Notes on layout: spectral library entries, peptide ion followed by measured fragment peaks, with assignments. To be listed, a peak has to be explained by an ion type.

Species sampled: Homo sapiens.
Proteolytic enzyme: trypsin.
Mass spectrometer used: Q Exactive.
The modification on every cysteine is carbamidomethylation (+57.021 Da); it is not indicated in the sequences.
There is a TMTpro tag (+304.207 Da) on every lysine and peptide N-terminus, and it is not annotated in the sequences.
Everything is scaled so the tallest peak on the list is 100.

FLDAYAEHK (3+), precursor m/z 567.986
[
451.319,100.00 (y1)
565.364,14.09 (b2)
570.367,9.15 (y2-H2O)
588.378,45.87 (y2)
680.393,70.41 (b3)
717.418,14.01 (y3)
751.430,93.16 (b4)
788.454,13.68 (y4)
914.492,21.83 (b5)
1114.572,48.22 (b7)
]
Chance of being right: 99%

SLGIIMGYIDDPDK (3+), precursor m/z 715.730
[
344.145,6.59 (int(IDD))
392.246,5.14 (b1)
451.320,35.74 (y1)
562.353,22.24 (b3)
566.347,18.04 (y2)
663.400,100.00 (y3)
778.426,14.92 (y4)
788.520,85.21 (b5)
893.453,73.00 (y5)
919.561,22.22 (b6)
976.581,65.87 (b7)
1139.644,20.20 (b8)
]
Chance of being right: 99%

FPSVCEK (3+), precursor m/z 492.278
[
424.286,6.90 (a1)
451.318,100.00 (y1)
452.282,50.00 (b1)
580.360,21.51 (y2)
618.355,25.56 (b3-H2O)
636.365,36.72 (b3)
707.438,9.89 (a4)
735.433,18.30 (b4)
740.390,29.88 (y3)
]
Chance of being right: 99%